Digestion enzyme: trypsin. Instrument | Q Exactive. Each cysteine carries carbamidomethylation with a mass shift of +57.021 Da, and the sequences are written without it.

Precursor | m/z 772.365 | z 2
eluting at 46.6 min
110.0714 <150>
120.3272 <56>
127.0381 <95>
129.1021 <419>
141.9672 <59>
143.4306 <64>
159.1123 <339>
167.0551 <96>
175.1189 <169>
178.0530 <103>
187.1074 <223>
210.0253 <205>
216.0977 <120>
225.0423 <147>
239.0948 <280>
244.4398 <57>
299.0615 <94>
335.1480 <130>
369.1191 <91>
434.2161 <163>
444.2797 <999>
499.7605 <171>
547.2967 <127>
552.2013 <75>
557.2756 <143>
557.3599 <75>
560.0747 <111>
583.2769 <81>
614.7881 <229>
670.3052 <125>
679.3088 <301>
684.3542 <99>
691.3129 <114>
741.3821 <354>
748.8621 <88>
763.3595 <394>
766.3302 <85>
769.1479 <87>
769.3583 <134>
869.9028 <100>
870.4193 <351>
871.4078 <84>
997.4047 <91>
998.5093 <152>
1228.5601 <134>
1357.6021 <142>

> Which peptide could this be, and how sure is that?
SVEDDKEGHLVCR (confidence 0.99)

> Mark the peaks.
  175.1189 y1
  335.1480 y2
  434.2161 y3
  547.2967 y4
  684.3542 y5
  741.3821 y6
  870.4193 y7
  998.5093 y8
  499.7605 y8^2
  557.2756 y9^2
  1228.5601 y10
  614.7881 y10^2
  1357.6021 y11
  679.3088 y11^2
  187.1074 b2
  997.4047 b9
  670.3052 y11-H2O^2
  159.1123 a2
  763.3595 p-H2O^2
  110.0714 imm(H)

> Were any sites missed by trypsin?
The count is 1, after K6.

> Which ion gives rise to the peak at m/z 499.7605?
m/z 499.7605: y8^2, the last 8 residues (KEGHLVCR), charge 2+.